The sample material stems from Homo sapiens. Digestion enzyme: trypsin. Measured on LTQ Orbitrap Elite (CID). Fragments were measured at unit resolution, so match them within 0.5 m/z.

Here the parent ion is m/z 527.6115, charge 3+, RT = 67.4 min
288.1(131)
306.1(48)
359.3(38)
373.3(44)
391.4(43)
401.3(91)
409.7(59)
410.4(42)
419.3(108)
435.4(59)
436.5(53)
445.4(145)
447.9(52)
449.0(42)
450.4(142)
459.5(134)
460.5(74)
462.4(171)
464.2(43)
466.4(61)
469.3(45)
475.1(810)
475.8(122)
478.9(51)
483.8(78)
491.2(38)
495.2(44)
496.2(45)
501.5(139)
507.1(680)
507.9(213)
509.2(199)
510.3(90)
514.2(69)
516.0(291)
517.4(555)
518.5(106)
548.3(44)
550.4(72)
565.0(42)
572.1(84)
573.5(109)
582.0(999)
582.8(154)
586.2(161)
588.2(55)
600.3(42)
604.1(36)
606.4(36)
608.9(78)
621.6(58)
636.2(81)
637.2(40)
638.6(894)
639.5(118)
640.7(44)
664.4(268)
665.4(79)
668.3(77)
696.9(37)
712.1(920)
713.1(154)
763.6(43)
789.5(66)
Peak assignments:
582.0	y9++
712.1	y11++
638.6	y10++
475.1	y11+++
517.4	y8++
664.4	y5+
450.4	b8-H2O++
459.5	b8++
288.1	y2+
419.3	b4+
665.4	y5+ 13C
550.4	y4+
435.4	y3+
306.1	b3+
548.3	b5+
Rank 1: GTFLENRVNDFLR - almost certain
Modifications: none | Theoretical neutral mass: 1579.8107 Da | Explained intensity: 53% | Backbone bonds with an ion: 8 of 12 | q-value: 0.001 | Source protein: Histone acetyltransferase p300 (EP300, Q09472) | Cleavage: one end was not made by the enzyme | Stretches of unproven order: G1-T2, N6-V8, L12-R13